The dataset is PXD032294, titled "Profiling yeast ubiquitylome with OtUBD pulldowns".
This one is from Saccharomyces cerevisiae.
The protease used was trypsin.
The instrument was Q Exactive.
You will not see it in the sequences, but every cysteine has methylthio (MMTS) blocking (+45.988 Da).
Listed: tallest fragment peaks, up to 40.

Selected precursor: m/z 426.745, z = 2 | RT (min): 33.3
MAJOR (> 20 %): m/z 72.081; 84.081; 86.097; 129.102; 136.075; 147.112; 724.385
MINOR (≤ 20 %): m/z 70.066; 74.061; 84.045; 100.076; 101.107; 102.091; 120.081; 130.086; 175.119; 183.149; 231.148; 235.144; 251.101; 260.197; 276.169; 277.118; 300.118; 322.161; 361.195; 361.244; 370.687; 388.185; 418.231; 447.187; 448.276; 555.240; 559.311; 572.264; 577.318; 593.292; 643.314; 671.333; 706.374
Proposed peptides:
  KFESTLK (confidence 0.99)
Elemental formula: C39H65N9O12
Monoisotopic mass: 851.4753 Da
Matched intensity: 70%
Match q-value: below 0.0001
From protein: Polyol phosphate phosphatase PYP1 (PYP1, P53981)
Location: 160-166
Neutral mass: 851.475 Da
Explained peaks:
* 74.06 = immonium T
* 84.05 = immonium E-18
* 84.08 = immonium K-17
* 86.10 = immonium L/I
* 101.11 = a1
* 120.08 = immonium F
* 129.10 = y1-18
* 130.09 = y1-17
* 147.11 = y1
* 260.20 = y2
* 276.17 = b2
* 361.24 = y3
* 388.19 = b3-17
* 418.23 = prec-17^2+
* 448.28 = y4
* 559.31 = y5-18
* 577.32 = y5
* 593.29 = b5
* 706.37 = b6
* 724.39 = y6